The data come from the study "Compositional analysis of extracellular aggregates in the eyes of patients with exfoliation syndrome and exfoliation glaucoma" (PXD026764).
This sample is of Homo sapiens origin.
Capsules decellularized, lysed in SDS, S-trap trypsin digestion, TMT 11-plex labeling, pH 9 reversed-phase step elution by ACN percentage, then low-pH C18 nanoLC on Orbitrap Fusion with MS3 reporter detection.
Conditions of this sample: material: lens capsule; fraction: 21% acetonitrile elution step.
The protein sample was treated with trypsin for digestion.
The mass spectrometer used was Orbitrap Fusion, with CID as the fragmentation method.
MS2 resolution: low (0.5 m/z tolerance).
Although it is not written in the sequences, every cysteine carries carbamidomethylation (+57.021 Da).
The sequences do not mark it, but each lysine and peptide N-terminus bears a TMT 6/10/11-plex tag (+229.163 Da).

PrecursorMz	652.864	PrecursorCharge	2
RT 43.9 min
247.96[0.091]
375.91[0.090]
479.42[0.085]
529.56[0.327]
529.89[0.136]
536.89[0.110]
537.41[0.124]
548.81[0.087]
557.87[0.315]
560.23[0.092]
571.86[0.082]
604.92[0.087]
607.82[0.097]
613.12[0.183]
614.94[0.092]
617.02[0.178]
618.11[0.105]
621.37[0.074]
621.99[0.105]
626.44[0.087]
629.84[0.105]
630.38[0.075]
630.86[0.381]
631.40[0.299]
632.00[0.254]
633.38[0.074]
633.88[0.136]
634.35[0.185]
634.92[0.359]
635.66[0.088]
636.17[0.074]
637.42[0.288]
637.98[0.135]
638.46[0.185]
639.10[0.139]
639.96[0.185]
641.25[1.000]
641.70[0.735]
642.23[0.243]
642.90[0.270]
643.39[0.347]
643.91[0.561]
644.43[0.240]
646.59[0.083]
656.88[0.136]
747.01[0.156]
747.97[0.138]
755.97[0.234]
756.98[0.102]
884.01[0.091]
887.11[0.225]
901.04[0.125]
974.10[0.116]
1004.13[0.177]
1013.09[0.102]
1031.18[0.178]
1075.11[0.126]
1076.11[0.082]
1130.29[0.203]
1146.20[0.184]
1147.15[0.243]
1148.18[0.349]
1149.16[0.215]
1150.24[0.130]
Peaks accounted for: {"548.81": "y5", "747.01": "y7", "1004.13": "y9", "557.87": "b3", "755.97": "b5", "887.11": "b6", "974.10": "b7", "1031.18": "b8", "1130.29": "b9", "639.10": "b4-H2O", "639.96": "b4-NH3", "529.89": "a3", "643.91": "precursor-H2O++", "756.98": "b5 isotope"}
Candidate sequences:
- AQEVVMSGVR [0.90]
Chemical formula: C52[13C]4H98N15[15N]O17S
Theoretical neutral mass: 1303.7121 Da
Bond coverage: 7 of 9
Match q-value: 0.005
From protein: Lysyl oxidase homolog 4 (LOXL4, Q96JB6)
Protein positions: 487-496
Measured neutral mass: 1303.713 Da
Order taken from the database: Q2-E3